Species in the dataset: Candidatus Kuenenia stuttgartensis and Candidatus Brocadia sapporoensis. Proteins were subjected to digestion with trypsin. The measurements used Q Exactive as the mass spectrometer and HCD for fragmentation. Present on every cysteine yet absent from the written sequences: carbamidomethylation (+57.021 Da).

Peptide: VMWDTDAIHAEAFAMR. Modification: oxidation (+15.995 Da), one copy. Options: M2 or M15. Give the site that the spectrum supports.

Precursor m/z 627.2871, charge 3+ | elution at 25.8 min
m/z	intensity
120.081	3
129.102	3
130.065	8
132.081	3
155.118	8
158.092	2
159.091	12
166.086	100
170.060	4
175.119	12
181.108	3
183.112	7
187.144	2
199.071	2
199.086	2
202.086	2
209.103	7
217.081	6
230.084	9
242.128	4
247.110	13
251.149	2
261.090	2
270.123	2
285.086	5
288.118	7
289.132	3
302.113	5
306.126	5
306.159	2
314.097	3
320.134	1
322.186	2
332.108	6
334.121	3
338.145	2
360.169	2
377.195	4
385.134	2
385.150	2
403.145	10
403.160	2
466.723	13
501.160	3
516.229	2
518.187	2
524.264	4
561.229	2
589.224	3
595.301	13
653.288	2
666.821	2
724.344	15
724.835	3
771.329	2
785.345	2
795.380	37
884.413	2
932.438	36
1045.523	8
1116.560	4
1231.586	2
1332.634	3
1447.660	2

The signal assigned to y(6) at 724.344, y(7) at 795.380 and y(8) at 932.438 is compatible with M2 and not with M15. M2 is the site: VM[Oxidation]WDTDAIHAEAFAMR.

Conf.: secure
Peaks accounted for: 120.081 imm. F, 158.092 y(1)-NH3, 159.091 imm. W, 175.119 y(1), 181.108 internal HA-CO, 183.112 b(2)-CH4SO, 199.071 internal DT-H2O, 209.103 internal HA, 217.081 internal DT, 247.110 b(2), 251.149 internal IH, 288.118 internal TDA, 289.132 y(2)-NH3, 302.113 internal WD, 306.126 internal M[Oxidation]W-CO, 306.159 y(2), 314.097 internal DTD-H2O, 320.134 internal HAE-H2O, 322.186 internal AIH, 332.108 internal DTD, 334.121 internal M[Oxidation]W, 338.145 internal HAE, 360.169 y(3)-NH3, 377.195 y(3), 385.150 internal WDT-H2O, 403.145 internal DTDA, 403.160 internal WDT, 466.723 y(8) 2+, 518.187 internal WDTD, 524.264 y(4), 595.301 y(5), 666.821 y(12) 2+, 724.344 y(6), 771.329 b(7)-CH4SO, 795.380 y(7), 884.413 b(8)-CH4SO, 932.438 y(8), 1045.523 y(9), 1116.560 y(10), 1231.586 y(11), 1332.634 y(12), 1447.660 y(13)